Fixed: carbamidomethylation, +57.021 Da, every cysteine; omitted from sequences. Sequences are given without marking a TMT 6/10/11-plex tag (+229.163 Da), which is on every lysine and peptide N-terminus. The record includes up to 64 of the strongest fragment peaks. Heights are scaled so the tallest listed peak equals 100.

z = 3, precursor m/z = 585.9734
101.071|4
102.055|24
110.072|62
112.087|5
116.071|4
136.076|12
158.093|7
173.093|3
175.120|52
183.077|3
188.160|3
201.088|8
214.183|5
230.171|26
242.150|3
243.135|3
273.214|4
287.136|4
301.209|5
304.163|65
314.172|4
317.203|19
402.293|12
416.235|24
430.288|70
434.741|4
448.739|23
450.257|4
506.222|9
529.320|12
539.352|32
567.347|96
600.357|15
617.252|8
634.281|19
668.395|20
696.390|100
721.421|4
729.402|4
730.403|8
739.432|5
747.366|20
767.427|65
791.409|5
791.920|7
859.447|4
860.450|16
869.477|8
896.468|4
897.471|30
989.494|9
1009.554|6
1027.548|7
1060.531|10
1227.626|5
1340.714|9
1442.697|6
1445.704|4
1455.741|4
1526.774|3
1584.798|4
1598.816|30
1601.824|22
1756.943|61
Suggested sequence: SLHEAELLQSDER
Estimated confidence: secure, 99%
Mods: only the fixed ones; Molecular formula: C71[13C]4H123N20[15N]O27; Precursor mass error: -1.0 ppm; Intensity explained: 73%; From protein: Centrosomal protein of 131 kDa (CEP131, Q9UPN4); Organism: Homo sapiens; Neutral mass: 1754.898 Da; Residues whose order the peaks leave open: S10-D11
Peak identities: 175.120 -> y1 | 304.163 -> y2 | 506.222 -> y4 | 634.281 -> y5 | 747.366 -> y6 | 860.450 -> y7 | 989.494 -> y8 | 1060.531 -> y9 | 317.203 -> b1 | 430.288 -> b2 | 567.347 -> b3 | 696.390 -> b4 | 767.427 -> b5 | 896.468 -> b6 | 448.739 -> b6(2+) | 1009.554 -> b7 | 791.409 -> b12(2+) | 158.093 -> y1-17 | 287.136 -> y2-17 | 617.252 -> y5-17 | 402.293 -> a2 | 539.352 -> a3 | 668.395 -> a4 | 739.432 -> a5 | 173.093 -> internal EA-28 | 183.077 -> internal EA-18 | 201.088 -> internal EA | 242.150 -> internal LQ | 243.135 -> internal EL | 314.172 -> internal AEL | 101.071 -> immonium Q | 102.055 -> immonium E | 110.072 -> immonium H | 112.087 -> immonium R-17 | 230.171 -> cleaved tag

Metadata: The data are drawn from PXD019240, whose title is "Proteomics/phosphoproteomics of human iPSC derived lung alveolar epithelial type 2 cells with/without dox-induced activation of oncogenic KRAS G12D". Species of origin: Homo sapiens. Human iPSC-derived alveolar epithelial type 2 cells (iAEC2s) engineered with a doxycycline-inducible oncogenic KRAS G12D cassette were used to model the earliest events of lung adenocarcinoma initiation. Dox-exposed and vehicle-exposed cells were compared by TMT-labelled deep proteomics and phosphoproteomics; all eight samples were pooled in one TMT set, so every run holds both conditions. Experimental condition: strain: iPSC line with NKX2-1 GFP and SFTPC tdTomato reporters; material: iPSC-derived alveolar epithelial type 2 cells; genotype: doxycycline-inducible KRAS G12D in AAVS1; extract: whole proteome; tmt mix: doxycycline vs vehicle. Protease: trypsin. The mass spectrometer was Q Exactive HF-X. Fragments with a clear isotope pattern were recalculated as singly charged ions.